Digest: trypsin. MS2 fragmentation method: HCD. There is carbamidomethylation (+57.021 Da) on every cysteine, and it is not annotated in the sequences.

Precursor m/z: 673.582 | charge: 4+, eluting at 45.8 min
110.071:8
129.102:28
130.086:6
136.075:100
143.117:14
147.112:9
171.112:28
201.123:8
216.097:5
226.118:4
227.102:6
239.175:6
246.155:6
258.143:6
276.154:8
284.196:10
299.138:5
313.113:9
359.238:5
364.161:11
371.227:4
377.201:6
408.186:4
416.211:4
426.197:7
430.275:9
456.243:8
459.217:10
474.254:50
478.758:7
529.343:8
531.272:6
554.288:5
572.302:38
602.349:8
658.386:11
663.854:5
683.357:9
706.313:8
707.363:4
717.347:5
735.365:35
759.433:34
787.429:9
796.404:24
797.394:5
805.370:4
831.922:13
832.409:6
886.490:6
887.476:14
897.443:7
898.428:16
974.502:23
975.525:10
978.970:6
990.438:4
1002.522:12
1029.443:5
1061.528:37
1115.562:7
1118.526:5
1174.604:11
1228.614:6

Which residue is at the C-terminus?
It is lysine (K).

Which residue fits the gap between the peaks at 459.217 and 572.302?
The distance between the peaks is 113.085, which fits the residue mass of leucine or isoleucine (L/I), 113.084.

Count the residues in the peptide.
24 residues in total.

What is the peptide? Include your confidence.
KN[Deamidated]GGTLYYMAPEHLNDVNAKPTEK
Posterior probability: 0.99

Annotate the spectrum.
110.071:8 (Imm-H)
129.102:28 (y1-18)
130.086:6 (y1-17)
136.075:100 (Imm-Y)
143.117:14 (?)
147.112:9 (y1)
171.112:28 (?)
201.123:8 (?)
216.097:5 (internal GGT)
226.118:4 (b2-18)
227.102:6 (b2-17)
239.175:6 (?)
246.155:6 (?)
258.143:6 (y2-18)
276.154:8 (y2)
284.196:10 (?)
299.138:5 (?)
313.113:9 (?)
359.238:5 (?)
364.161:11 (internal PEH)
371.227:4 (?)
377.201:6 (y3)
408.186:4 (?)
416.211:4 (?)
426.197:7 (?)
430.275:9 (?)
456.243:8 (y4-18)
459.217:10 (b5)
474.254:50 (y4)
478.758:7 (?)
529.343:8 (?)
531.272:6 (y14^3+)
554.288:5 (b6-18)
572.302:38 (b6)
602.349:8 (y5)
658.386:11 (?)
663.854:5 (?)
683.357:9 (y12^2+)
706.313:8 (internal PEHLND)
707.363:4 (?)
717.347:5 (b7-18)
735.365:35 (b7)
759.433:34 (?)
787.429:9 (y7)
796.404:24 (y14^2+)
797.394:5 (?)
805.370:4 (?)
831.922:13 (y15^2+)
832.409:6 (?)
886.490:6 (y8)
887.476:14 (?)
897.443:7 (y16^2+)
898.428:16 (b8)
974.502:23 (?)
975.525:10 (?)
978.970:6 (y17^2+)
990.438:4 (?)
1002.522:12 (?)
1029.443:5 (?)
1061.528:37 (?)
1115.562:7 (y10)
1118.526:5 (?)
1174.604:11 (?)
1228.614:6 (?)

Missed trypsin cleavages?
The peptide has 1, after K1.

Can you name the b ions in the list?
b5, b6, b7 and b8.

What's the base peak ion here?
m/z 136.075 corresponds to Imm-Y, i.e. the immonium ion of tyrosine.